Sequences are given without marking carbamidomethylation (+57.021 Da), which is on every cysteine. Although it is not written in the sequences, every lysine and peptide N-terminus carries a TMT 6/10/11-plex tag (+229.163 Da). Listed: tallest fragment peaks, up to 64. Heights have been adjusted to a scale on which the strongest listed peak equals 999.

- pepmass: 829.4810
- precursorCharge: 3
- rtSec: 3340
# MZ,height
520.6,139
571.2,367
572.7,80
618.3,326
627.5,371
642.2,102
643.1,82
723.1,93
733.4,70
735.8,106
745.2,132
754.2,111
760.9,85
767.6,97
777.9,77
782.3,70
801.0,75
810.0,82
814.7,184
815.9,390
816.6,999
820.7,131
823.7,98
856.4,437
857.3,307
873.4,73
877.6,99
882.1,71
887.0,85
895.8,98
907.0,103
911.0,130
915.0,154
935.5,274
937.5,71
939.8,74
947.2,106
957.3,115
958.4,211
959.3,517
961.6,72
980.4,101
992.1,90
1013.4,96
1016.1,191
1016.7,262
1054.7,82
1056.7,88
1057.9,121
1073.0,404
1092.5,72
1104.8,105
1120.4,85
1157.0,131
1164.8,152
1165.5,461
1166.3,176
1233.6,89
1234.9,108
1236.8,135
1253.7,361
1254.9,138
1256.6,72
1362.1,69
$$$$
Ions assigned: 618.3: y3 +LEK | 733.4: y4 +D | 1253.7: y9 | 627.5: y9++ | 815.9: y12++ +TYI | 873.4: y13++ +D | 958.4: y15++ +AV | 1016.1: y16++ +D | 1073.0: y17++ +L | 571.2: b3 +LLD | 642.2: b4 +A | 856.4: b6 +VD | 957.3: b7 +T | 1120.4: b8 +Y | 1233.6: b9 +I | 877.6: b14++ | 1092.5: a8 | 823.7: prec-H2O+++ | 857.3: b6 isotope | 1254.9: y9 isotope
Best match: LLDAVDTYIPVPARDLEK
Certainty: 99%
Calculated monoisotopic mass: 2485.4198 Da | Cleavages seen: 11 of 17 | Residues whose order the peaks leave open: P10-R14, L16-K18

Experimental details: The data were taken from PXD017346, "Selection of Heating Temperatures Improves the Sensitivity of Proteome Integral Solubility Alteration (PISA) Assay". Species: Homo sapiens. Conditions of this sample: material: cell line lysate. Digestion was done with trypsin. Data were collected with CID fragmentation on Orbitrap Fusion. Fragments were measured at unit resolution, so match them within 0.5 m/z.